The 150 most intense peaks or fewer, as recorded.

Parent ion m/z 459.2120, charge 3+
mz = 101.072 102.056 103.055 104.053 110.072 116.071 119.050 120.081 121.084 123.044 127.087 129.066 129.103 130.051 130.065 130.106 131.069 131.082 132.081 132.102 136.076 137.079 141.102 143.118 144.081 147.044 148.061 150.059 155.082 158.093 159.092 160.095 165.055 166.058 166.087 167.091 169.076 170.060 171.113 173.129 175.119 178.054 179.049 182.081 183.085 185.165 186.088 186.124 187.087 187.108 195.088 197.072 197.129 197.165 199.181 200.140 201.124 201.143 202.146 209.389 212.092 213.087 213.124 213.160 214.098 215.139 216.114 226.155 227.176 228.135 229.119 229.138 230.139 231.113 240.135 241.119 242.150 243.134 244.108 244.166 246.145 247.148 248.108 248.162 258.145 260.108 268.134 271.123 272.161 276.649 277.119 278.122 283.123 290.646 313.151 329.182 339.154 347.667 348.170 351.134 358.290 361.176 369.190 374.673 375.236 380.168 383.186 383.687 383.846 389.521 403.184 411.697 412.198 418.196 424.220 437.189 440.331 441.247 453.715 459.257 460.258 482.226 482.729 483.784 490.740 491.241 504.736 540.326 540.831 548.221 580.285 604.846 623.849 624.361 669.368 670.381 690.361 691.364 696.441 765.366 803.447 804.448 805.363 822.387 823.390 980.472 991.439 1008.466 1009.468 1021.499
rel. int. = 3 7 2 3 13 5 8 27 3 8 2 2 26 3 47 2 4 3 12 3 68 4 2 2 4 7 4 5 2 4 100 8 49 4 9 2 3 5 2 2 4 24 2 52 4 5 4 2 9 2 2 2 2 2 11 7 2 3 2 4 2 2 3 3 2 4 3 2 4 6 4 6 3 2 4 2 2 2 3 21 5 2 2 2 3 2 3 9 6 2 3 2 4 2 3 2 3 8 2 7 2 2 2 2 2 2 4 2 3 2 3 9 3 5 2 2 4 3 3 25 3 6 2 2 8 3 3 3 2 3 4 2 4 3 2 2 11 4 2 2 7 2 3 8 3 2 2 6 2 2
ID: KEQGHNAGWWY
Confidence: high, 99%
Modifications: none
Calculated monoisotopic mass: 1374.6105 Da
Mass error: +2.6 ppm
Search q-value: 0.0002
Measured neutral mass: 1374.614 Da
Stretches of unproven order: K1-E2, Q3-H5
Fragment matches: 159.09 -> immonium W; 136.08 -> immonium Y; 182.08 -> y1; 110.07 -> immonium H; 411.70 -> b8++; 822.39 -> b8; 347.67 -> b6++; 160.10 -> immonium W iso1; 102.06 -> immonium E; 1008.47 -> b9; 580.29 -> b5; 137.08 -> immonium Y iso1; 240.14 -> b2-H2O; 383.19 -> b7++; 183.09 -> y1 iso1; 101.07 -> immonium Q; 403.18 -> b8-NH3++; 504.74 -> b9++; 412.20 -> b8++ iso1; 823.39 -> b8 iso1; 805.36 -> b8-NH3; 339.15 -> b6-NH3++; 258.15 -> b2; 1009.47 -> b9 iso1; 437.19 -> int(QGHN); 383.69 -> b7++ iso1; 241.12 -> b2-NH3; 765.37 -> b7; 290.65 -> b5++; 348.17 -> b6++ iso1; 991.44 -> b9-NH3; 980.47 -> a9; 380.17 -> int(GHNA); 374.67 -> b7-NH3++

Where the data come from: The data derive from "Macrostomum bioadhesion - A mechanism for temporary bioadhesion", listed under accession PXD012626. The origin of the sample is Macrostomum lignano. Recorded for this sample: strain: DV1; material: tail tissue; extract: deglycosylated. Proteolysis: Lys-N. Spectra were recorded on Q Exactive using HCD fragmentation.